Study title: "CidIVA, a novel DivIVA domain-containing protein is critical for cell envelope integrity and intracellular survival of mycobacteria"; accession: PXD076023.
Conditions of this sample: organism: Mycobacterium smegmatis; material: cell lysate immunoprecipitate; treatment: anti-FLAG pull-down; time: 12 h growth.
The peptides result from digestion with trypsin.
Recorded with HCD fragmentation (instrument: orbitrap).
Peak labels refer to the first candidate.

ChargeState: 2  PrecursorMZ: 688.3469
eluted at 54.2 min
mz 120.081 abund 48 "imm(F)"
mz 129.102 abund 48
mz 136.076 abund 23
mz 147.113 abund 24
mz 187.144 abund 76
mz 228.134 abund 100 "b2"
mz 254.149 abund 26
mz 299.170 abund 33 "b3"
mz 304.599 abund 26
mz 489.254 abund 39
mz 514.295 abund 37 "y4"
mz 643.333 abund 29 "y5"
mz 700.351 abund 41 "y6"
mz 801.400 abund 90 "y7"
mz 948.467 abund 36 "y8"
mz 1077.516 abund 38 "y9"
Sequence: LNAEFTGQ(deam)PIER
Confidence in the match: 0.99
Modified residues: deamidation on Q8 | Formula: C60H94N16O21 | Mass error: +0.9 ppm | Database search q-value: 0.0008